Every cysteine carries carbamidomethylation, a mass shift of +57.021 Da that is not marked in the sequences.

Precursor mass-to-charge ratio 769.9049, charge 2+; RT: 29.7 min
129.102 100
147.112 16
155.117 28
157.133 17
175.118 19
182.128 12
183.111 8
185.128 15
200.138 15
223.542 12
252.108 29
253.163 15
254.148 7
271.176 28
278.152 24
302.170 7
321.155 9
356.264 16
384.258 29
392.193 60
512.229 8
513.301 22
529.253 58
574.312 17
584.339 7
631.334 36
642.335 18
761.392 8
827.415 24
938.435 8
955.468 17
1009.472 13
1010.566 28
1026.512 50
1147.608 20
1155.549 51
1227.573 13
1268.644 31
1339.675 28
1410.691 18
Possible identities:
1. KAALEAQNALHNMK: 99%
PTMs: none | Elemental formula: C65H111N21O20S | Calculated monoisotopic mass: 1537.8035 Da | Error: -5.4 ppm | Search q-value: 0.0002 | Protein: CUGBP Elav-like family member 1 (Celf1, P28659) | Position in protein: 70-83 | Order not fixed by the main ion series: N8-A9
Marked peaks: 129.102 (y1-18), 392.193 (y3), 529.253 (y4), 1155.549 (y10), 1026.512 (y9), 631.334 (b12^2), 1268.644 (y11), 384.258 (b4), 252.108 (internal-HN), 271.176 (b3), 1010.566 (b10), 1339.675 (y12), 827.415 (y7), 278.152 (y2), 513.301 (b5), 1147.608 (b11), 1410.691 (y13), 642.335 (y5), 955.468 (y8), 157.133 (internal-AL-28), 574.312 (b11^2), 356.264 (a4), 147.112 (y1), 253.163 (b3-18), 185.128 (internal-AL), 200.138 (b2), 1009.472 (y9-17), 182.128 (b2-18), 183.111 (b2-17), 761.392 (precursor-17^2), 512.229 (y4-17), 938.435 (y8-17), 584.339 (b6), 254.148 (b3-17)

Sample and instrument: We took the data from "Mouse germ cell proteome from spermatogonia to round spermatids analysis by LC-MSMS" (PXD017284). Species sampled: Mus musculus. Conditions of this sample: material: male germ cells; fraction: fraction 3. The digestion used trypsin. Instrument: Q Exactive HF, HCD.